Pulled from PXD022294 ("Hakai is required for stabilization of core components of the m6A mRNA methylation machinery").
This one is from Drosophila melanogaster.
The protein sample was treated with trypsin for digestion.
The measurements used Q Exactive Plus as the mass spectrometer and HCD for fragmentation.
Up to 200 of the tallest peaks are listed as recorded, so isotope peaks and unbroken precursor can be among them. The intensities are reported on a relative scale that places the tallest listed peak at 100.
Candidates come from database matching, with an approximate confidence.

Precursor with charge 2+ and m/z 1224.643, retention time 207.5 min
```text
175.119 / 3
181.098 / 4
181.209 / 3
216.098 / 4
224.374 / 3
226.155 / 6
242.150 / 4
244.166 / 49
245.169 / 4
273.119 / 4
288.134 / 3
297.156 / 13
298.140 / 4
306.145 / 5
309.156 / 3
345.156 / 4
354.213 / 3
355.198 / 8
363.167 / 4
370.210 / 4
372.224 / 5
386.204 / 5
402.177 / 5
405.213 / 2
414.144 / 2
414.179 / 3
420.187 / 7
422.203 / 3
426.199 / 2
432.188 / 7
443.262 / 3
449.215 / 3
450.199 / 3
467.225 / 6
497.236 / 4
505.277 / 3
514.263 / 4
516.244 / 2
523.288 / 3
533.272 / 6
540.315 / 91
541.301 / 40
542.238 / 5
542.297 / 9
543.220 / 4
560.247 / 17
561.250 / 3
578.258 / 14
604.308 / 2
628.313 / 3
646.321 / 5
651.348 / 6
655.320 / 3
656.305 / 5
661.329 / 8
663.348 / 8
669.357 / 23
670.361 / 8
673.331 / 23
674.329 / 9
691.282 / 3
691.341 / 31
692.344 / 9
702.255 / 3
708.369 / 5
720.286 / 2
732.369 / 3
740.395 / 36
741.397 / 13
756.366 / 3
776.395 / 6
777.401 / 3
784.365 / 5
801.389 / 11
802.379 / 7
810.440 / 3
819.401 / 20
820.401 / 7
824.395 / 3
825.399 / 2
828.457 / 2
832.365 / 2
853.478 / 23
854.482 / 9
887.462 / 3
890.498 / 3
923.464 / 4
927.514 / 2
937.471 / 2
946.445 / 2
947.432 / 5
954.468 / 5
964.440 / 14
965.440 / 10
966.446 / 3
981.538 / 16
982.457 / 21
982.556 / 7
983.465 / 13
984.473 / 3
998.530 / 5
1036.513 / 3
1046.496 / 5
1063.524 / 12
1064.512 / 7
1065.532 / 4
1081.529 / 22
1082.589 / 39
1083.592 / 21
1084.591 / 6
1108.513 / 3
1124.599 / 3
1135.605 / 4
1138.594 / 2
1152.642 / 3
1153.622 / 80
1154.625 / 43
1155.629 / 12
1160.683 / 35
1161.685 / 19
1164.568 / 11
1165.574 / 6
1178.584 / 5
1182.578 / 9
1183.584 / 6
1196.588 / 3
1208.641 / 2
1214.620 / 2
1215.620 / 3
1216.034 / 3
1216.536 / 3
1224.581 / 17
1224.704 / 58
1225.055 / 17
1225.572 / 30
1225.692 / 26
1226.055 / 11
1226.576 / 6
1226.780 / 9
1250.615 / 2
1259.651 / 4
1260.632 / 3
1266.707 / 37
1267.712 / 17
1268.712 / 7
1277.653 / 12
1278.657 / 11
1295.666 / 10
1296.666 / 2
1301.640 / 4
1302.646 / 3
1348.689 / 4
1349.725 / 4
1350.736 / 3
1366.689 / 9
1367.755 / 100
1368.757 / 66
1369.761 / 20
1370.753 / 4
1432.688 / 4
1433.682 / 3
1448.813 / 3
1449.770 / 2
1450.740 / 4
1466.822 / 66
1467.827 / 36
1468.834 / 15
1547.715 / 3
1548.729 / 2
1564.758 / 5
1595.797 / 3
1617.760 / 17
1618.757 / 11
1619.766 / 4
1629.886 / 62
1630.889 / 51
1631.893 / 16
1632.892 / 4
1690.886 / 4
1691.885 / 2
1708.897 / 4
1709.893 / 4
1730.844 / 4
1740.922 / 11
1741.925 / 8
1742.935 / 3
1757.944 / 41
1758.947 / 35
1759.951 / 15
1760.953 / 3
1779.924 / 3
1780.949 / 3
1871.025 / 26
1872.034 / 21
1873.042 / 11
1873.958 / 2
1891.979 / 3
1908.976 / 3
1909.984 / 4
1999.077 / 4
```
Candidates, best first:
  SAFGSQLQYVTLATQIAQ[Deamidated]PAQPK (prob. 98%)
PTMs: deamidation on Q18
Matched intensity: 73%
Backbone bonds with an ion: 19 of 22
Protein's organism: Drosophila melanogaster
Observed mass: 2447.271 Da
Order not fixed by the main ion series: S1-F3, P22-K23
Fragment assignments: 216.098 is int. SQ | 226.155 is y2-H2O | 242.150 is int. QL | 244.166 is y2 | 245.169 is y2 13C | 273.119 is int. GSQ | 288.134 is b3-H2O | 297.156 is int. PAQ | 298.140 is int. AQ[Deamidated]P | 306.145 is b3 | 345.156 is b4-H2O | 354.213 is y3-H2O | 355.198 is y3-NH3 | 363.167 is b4 | 370.210 is int. QLQ | 372.224 is y3 | 386.204 is int. GSQL | 405.213 is int. LQY | 420.187 is int. FGSQ | 422.203 is a5 | 426.199 is int. Q[Deamidated]PAQ | 432.188 is b5-H2O | 443.262 is y4 | 450.199 is b5 | 523.288 is y5-NH3 | 533.272 is int. QLQY | 540.315 is y5 | 560.247 is b6-H2O | 561.250 is b6-H2O 13C | 578.258 is b6 | 663.348 is a7 | 669.357 is y6 | 670.361 is y6 13C | 673.331 is b7-H2O | 674.329 is b7-H2O 13C | 691.341 is b7 | 692.344 is b7 13C | 740.395 is y7 | 741.397 is y7 13C | 801.389 is b8-H2O | 802.379 is b8-NH3 | 819.401 is b8 | 820.401 is b8 13C | 853.478 is y8 | 854.482 is y8 13C | 954.468 is a9 | 981.538 is y9 | 982.457 is b9 | 983.465 is b9 13C | 984.473 is b9 13C2 | 1063.524 is b10-H2O | 1064.512 is b10-NH3 | 1081.529 is b10 | 1082.589 is y10 | 1083.592 is y10 13C | 1084.591 is y10 13C2 | 1135.605 is y11-H2O | 1153.622 is y11 | 1154.625 is y11 13C | 1155.629 is y11 13C2 | 1164.568 is b11-H2O | 1165.574 is b11-H2O 13C | 1182.578 is b11 | 1183.584 is b11 13C | 1266.707 is y12 | 1267.712 is y12 13C | 1268.712 is y12 13C2 | 1277.653 is b12-H2O | 1278.657 is b12-H2O 13C | 1295.666 is b12 | 1296.666 is b12 13C | 1348.689 is b13-H2O | 1366.689 is b13 | 1367.755 is y13 | 1368.757 is y13 13C | 1369.761 is y13 13C2 | 1370.753 is y13 13C3 | 1448.813 is y14-H2O | 1466.822 is y14 | 1467.827 is y14 13C | 1468.834 is y14 13C2 | 1595.797 is b15 | 1629.886 is y15 | 1630.889 is y15 13C | 1631.893 is y15 13C2 | 1632.892 is y15 13C3 | 1690.886 is b16-H2O | 1691.885 is b16-H2O 13C | 1708.897 is b16 | 1709.893 is b16 13C | 1740.922 is y16-NH3 | 1741.925 is y16-NH3 13C | 1742.935 is y16-NH3 13C2 | 1757.944 is y16 | 1758.947 is y16 13C | 1759.951 is y16 13C2 | 1760.953 is y16 13C3 | 1779.924 is b17 | 1871.025 is y17 | 1872.034 is y17 13C | 1873.042 is y17 13C2 | 1908.976 is b18 | 1909.984 is b18 13C | 1999.077 is y18